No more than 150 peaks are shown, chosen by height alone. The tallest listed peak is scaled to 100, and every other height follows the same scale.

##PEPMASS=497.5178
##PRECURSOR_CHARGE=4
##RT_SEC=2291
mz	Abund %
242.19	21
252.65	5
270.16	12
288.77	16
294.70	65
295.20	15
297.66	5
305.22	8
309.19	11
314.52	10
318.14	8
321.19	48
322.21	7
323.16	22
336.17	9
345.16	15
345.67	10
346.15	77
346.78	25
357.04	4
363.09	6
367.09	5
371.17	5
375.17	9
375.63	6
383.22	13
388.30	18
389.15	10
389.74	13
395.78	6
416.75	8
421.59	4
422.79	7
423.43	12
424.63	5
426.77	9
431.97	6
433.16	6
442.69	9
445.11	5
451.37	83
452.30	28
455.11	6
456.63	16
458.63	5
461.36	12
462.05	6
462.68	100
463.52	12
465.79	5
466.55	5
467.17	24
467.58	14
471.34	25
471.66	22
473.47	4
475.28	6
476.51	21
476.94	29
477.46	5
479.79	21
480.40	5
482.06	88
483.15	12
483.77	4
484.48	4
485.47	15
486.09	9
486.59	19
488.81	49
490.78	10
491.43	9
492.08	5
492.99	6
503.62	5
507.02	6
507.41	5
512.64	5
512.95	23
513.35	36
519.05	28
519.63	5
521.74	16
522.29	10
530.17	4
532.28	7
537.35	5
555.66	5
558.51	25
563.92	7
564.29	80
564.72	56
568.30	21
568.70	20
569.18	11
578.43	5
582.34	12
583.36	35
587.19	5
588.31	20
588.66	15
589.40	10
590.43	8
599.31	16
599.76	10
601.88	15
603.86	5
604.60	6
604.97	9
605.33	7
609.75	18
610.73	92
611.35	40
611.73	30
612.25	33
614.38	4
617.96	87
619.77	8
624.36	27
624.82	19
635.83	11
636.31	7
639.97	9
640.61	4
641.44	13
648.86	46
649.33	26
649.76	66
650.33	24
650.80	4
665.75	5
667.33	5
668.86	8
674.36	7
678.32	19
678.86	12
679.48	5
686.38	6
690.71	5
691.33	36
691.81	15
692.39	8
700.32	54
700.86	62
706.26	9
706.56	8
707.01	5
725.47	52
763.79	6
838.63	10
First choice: [+304.2071]-RDDVSGSGGYTHK[+304.2071] [0.99]
Elemental formula: C72[13C]14H137N21[15N]4O28
Precursor mass error: +0.2 ppm
Intensity explained: 14%
Neutral mass: 1986.042 Da
Order taken from the database: S5-G9
Marked peaks: 451.37 = y1 +K[+304.2071], 588.31 = y2 +H, 599.31 = y9++, 648.86 = y10++ +V, 706.56 = y11++ +D, 461.36 = b1 +[+304.2071]-R, 691.33 = b3 +DD, 568.30 = b9++, 649.76 = b10++ +Y, 700.32 = b11++ +T, 452.30 = y1 isotope

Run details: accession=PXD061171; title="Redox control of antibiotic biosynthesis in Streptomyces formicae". Taxon: Streptomyces formicae. Sample details: material: whole-cell biomass; medium: SFM agar; time: 5 days growth. The proteins were cleaved with trypsin. Mass spectrometer Orbitrap Eclipse, fragmentation CID. Fragments were measured at unit resolution, so match them within 0.5 m/z.